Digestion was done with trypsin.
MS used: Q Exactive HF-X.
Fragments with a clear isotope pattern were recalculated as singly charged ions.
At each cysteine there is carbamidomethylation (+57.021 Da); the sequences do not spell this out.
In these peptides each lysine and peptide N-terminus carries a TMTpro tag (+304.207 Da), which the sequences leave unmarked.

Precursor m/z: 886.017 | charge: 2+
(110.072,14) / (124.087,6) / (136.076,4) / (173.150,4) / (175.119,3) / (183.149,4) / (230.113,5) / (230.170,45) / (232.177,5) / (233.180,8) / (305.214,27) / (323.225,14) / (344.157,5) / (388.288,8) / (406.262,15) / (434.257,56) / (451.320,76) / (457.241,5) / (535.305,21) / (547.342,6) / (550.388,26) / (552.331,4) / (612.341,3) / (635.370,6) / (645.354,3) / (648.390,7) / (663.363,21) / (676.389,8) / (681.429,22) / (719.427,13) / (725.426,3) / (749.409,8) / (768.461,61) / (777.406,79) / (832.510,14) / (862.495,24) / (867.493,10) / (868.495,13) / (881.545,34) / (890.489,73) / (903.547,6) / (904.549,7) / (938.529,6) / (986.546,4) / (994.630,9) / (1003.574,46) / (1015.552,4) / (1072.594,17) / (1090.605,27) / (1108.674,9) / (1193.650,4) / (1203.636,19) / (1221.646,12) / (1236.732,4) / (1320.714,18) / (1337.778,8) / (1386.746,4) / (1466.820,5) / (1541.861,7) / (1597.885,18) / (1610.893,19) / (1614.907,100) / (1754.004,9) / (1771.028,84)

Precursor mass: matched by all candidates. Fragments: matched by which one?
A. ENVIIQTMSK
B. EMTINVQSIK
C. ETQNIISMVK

Select C (ETQNIISMVK). Number of matched b and y ions: 4 for A, 4 for B and 18 for C.

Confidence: 99%
Peak identities: 230.113 = int(TQ), 305.214 = whole tag, 344.157 = int(TQN), 406.262 = a1, 434.257 = b1, 451.320 = y1, 457.241 = int(TQNI), 535.305 = b2, 550.388 = y2, 635.370 = a3, 645.354 = b3-H2O, 663.363 = b3, 681.429 = y3, 749.409 = a4, 768.461 = y4, 777.406 = b4, 862.495 = a5, 881.545 = y5, 890.489 = b5, 986.546 = b6-NH3, 994.630 = y6, 1003.574 = b6, 1072.594 = b7-H2O, 1090.605 = b7, 1108.674 = y7, 1193.650 = a8, 1203.636 = b8-H2O, 1221.646 = b8, 1236.732 = y8, 1320.714 = b9, 1337.778 = y9, 1771.028 = precursor